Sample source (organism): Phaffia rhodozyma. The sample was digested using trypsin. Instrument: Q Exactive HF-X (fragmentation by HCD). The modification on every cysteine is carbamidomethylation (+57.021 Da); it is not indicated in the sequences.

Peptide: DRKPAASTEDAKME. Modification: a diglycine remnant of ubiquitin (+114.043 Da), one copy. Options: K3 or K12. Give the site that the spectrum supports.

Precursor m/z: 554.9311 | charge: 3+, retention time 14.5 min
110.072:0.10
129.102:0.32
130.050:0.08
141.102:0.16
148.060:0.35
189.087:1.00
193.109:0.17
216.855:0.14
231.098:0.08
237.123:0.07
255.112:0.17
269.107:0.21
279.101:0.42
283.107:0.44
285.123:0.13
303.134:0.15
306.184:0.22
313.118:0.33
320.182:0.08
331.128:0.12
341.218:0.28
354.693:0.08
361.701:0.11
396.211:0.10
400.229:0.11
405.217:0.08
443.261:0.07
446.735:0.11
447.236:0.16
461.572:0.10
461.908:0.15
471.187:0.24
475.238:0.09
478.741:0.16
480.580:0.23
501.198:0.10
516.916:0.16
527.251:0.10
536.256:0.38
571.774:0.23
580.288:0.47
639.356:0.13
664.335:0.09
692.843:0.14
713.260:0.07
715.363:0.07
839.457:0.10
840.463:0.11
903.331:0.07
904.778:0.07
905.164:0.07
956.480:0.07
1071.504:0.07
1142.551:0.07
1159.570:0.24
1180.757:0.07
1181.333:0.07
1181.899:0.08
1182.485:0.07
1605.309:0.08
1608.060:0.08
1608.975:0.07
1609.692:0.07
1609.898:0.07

DRKPAASTEDAK[GG]ME, with K12 as the site. The observation of b9^2 at 478.741, b10^2 at 536.256 and b11^2 at 571.774 is consistent with K12 and inconsistent with K3.

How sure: confident
What each peak is:
  130.050 y1-H2O
  148.060 y1
  279.101 y2
  320.182 b6^2
  354.693 b7-H2O^2
  400.229 b3
  405.217 b8-H2O^2
  478.741 b9^2
  527.251 b10-H2O^2
  536.256 b10^2
  571.774 b11^2
  639.356 b6
  692.843 b12^2
  956.480 b9
  1071.504 b10
  1142.551 b11